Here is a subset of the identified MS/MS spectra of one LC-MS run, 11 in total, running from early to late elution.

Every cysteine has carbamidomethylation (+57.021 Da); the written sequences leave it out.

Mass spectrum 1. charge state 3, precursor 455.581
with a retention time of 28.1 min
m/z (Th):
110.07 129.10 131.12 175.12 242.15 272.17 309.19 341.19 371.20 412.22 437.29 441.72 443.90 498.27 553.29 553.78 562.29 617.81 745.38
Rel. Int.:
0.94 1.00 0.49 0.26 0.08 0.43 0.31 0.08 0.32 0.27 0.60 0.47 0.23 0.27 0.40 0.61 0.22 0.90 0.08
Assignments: 110.07 (Imm-H) | 175.12 (y1) | 242.15 (b2) | 272.17 (y2) | 441.72 (y7 2+) | 498.27 (y8 2+) | 553.78 (y9-NH3 2+) | 562.29 (y9 2+) | 617.81 (y10-NH3 2+) | 745.38 (y6)
Hits: {"LQQLHAQHHPR": 0.99}

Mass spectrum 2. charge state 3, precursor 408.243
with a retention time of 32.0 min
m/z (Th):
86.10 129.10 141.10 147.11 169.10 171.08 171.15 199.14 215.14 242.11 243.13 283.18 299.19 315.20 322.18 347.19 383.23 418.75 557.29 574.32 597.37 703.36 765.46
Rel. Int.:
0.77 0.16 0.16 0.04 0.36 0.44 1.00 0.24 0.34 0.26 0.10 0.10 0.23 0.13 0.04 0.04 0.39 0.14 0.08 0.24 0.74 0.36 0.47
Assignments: 129.10 (y1-H2O) | 141.10 (AP-CO internal) | 147.11 (y1) | 169.10 (AP internal) | 171.15 (a2) | 199.14 (b2) | 283.18 (PGK internal) | 299.19 (y6 2+) | 315.20 (y3) | 383.23 (y8 2+) | 418.75 (y9 2+) | 597.37 (y6) | 765.46 (y8)
Hits: {"VVSTAPAPGKPAK": 0.99}

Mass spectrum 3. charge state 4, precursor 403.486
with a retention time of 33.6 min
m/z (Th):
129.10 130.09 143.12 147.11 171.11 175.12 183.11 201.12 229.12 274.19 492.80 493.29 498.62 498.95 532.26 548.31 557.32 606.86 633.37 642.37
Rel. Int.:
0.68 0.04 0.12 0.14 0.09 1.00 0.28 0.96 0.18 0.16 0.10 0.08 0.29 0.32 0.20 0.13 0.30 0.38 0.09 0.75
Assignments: 129.10 (y1-H2O) | 130.09 (y1-NH3) | 143.12 (VA-CO internal) | 147.11 (y1) | 171.11 (VA internal) | 201.12 (a2) | 229.12 (b2) | 492.80 (y8 2+) | 548.31 (y9-H2O 2+) | 557.32 (y9 2+) | 606.86 (y10 2+) | 633.37 (y11-H2O 2+) | 642.37 (y11 2+)
Hits: {"VEVAVEKNDRKPVK": 0.90}

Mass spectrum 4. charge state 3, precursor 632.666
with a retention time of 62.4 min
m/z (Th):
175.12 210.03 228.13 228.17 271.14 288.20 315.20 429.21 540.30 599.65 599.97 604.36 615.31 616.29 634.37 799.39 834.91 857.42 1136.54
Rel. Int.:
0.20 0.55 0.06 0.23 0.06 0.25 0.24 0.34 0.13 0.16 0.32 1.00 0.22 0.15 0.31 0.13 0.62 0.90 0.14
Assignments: 228.17 (b2) | 271.14 (AAQ internal) | 315.20 (y3) | 429.21 (y8 2+) | 599.65 (y17 3+) | 799.39 (y15 2+) | 834.91 (y16 2+) | 857.42 (y8) | 1136.54 (y11)
Hits: {"VKAAQYVAAHPGEVCPAK": 0.90}

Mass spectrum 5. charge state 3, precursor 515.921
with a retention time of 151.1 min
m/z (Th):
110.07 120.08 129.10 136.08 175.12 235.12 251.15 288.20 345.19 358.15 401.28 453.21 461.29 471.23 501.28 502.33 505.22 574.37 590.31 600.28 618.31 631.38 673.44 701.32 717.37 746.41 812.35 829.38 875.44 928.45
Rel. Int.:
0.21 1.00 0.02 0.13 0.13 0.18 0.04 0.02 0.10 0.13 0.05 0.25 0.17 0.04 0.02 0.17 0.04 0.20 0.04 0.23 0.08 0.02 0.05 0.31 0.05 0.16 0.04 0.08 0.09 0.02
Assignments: 110.07 (Imm-H) | 120.08 (Imm-F) | 136.08 (Imm-Y) | 251.15 (HL internal) | 358.15 (GYH internal) | 453.21 (y3) | 471.23 (GYHL internal) | 505.22 (b4) | 590.31 (a5) | 600.28 (y4) | 618.31 (b5) | 701.32 (y5) | 717.37 (b6) | 812.35 (y6-NH3) | 829.38 (y6) | 928.45 (y7)
Hits: {"FGYHLVQTFYRD": 0.99}

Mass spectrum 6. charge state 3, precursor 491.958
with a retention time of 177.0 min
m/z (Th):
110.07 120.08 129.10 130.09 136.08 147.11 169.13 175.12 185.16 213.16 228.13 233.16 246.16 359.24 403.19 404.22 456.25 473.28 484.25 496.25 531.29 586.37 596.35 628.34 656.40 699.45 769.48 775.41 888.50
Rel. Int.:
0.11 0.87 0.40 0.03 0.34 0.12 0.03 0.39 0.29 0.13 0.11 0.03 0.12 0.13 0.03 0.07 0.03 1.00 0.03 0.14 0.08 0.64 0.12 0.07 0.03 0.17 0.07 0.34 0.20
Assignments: 120.08 (Imm-F) | 175.12 (y1) | 228.13 (IN internal) | 246.16 (y2) | 359.24 (y3) | 403.19 (PSAF internal) | 456.25 (y4-NH3) | 473.28 (y4) | 586.37 (y5) | 628.34 (b6) | 699.45 (y6) | 775.41 (b7) | 888.50 (b8)
Hits: {"LMKPSAFLINIAR": 0.99}

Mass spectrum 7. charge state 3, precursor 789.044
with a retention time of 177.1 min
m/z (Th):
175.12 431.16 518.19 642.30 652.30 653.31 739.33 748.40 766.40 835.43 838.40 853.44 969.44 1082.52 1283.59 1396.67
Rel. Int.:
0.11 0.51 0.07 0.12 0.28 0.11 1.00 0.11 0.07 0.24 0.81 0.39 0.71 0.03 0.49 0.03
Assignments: 175.12 (y1) | 431.16 (PSMD internal) | 642.30 (b12 2+) | 652.30 (y5) | 653.31 (b6) | 739.33 (y6) | 748.40 (b7-H2O) | 766.40 (b7) | 835.43 (b8-H2O) | 838.40 (y7) | 853.44 (b8) | 969.44 (y8) | 1082.52 (y9) | 1283.59 (b12) | 1396.67 (b13)
Hits: {"ETLHATLSPSMDIMVSSNFER": 0.90}

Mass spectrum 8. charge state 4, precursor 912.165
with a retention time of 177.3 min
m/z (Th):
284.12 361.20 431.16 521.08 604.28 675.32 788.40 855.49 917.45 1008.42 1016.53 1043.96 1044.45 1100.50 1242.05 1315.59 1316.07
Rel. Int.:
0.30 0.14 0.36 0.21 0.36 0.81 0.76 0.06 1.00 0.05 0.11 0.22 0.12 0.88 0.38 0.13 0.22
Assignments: 284.12 (PAD internal) | 361.20 (y2) | 431.16 (PADM[Oxidation] internal) | 604.28 (y4) | 675.32 (y5) | 788.40 (y6) | 917.45 (y7) | 1016.53 (y8) | 1043.96 (b17 2+) | 1100.50 (b18 2+) | 1242.05 (b21 2+)
Hits: {"AIYWNDDDKGTTYREEEIPADM[Oxidation]VELANEWR": 0.90}

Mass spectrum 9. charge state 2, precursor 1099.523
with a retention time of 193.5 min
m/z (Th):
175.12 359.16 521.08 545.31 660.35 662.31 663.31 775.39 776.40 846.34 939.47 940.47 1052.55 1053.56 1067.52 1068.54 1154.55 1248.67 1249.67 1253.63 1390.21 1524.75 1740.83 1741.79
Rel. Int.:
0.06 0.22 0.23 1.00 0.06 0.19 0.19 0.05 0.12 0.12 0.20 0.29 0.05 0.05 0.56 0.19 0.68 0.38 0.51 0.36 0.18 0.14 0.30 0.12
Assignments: 359.16 (b4) | 545.31 (y5) | 660.35 (y6) | 846.34 (b9) | 1067.52 (y9) | 1154.55 (y10) | 1253.63 (y11) | 1524.75 (y14) | 1740.83 (y16)
Hits: {"VDSGVSEGDVVSPFYDPMLGK": 0.90}

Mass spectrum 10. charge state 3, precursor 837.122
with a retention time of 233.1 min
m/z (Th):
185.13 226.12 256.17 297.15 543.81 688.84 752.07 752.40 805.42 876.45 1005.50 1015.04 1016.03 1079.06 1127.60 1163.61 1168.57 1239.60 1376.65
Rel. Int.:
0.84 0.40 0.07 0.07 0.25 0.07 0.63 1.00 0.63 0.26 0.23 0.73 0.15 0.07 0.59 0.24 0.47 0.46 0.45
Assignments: 185.13 (b2) | 226.12 (PQ internal) | 256.17 (b3) | 297.15 (APQ internal) | 688.84 (y12 2+) | 752.07 (y20 3+) | 752.40 (y20 3+ M+1) | 805.42 (y7) | 876.45 (y8) | 1005.50 (y9) | 1015.04 (y18 2+) | 1079.06 (y19 2+) | 1127.60 (y20 2+) | 1168.57 (y10) | 1239.60 (y11) | 1376.65 (y12)
Hits: {"AIAPQAEIILLHAYEAPFEASVR": 0.90}

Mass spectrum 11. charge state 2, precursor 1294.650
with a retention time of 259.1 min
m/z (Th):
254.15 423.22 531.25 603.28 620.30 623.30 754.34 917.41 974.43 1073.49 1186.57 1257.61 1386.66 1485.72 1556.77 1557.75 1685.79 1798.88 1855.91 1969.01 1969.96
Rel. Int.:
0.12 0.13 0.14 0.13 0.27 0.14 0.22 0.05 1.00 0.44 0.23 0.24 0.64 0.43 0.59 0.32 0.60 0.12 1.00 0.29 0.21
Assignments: 254.15 (b3-H2O) | 423.22 (y3) | 531.25 (b5-H2O) | 603.28 (b6-NH3) | 620.30 (b6) | 623.30 (y5) | 754.34 (y6) | 917.41 (y7) | 974.43 (y8) | 1073.49 (y9) | 1186.57 (y10) | 1257.61 (y11) | 1386.66 (y12) | 1485.72 (y13) | 1556.77 (y14) | 1685.79 (y15) | 1798.88 (y16) | 1855.91 (y17) | 1969.01 (y18)
Hits: {"ASIYNALGLEAVEALVGYMAEFEK": 0.99}

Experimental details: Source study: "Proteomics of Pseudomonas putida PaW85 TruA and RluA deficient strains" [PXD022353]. organism=Pseudomonas putida KT2440. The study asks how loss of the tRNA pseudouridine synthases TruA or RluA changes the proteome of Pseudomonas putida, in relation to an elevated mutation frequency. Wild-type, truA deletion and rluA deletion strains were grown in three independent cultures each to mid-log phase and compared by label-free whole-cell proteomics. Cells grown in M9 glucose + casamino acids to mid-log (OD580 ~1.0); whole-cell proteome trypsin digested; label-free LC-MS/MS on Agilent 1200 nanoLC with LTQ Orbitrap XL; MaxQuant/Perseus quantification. Experimental condition: strain: PaW85 (KT2440 isogenic); material: whole cells; genotype: rluA deletion; medium: M9 glucose + casamino acids; time: mid-log phase. Proteins were subjected to digestion with trypsin. The mass spectrometer was LTQ Orbitrap XL.